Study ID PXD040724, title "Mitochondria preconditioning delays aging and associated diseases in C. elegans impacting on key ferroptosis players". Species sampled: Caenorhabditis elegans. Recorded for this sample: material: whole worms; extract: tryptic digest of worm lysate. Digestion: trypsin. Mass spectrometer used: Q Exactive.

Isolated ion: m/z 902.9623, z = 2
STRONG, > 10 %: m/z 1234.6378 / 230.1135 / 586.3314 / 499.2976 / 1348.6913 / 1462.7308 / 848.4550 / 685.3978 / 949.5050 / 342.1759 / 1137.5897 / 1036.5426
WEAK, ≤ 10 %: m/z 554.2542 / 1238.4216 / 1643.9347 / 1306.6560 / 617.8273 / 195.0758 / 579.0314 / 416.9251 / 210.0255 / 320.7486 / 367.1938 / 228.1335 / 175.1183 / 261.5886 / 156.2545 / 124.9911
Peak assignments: 175.1183 [y1]; 499.2976 [y4]; 586.3314 [y5]; 685.3978 [y6]; 848.4550 [y7]; 949.5050 [y8]; 1036.5426 [y9]; 1137.5897 [y10]; 1234.6378 [y11]; 617.8273 [y11++]; 1348.6913 [y12]; 1462.7308 [y13]; 230.1135 [b2]; 554.2542 [b5-NH3]; 228.1335 [internal-IN]; 342.1759 [internal-INN]
Possible sequences:
- TQINNPTSTYVSPNLR | firm
PTMs: none; Chemical formula: C77H125N23O27; Calculated monoisotopic mass: 1803.9115 Da; Intensity explained: 88%; Bonds covered: 12 of 15; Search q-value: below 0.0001; Protein match: MD-2-related lipid-recognition domain-containing protein (CELE_F42A10.7, Q20312); Residues: 78-93; Residues whose order the peaks leave open: T1-Q2, P13-L15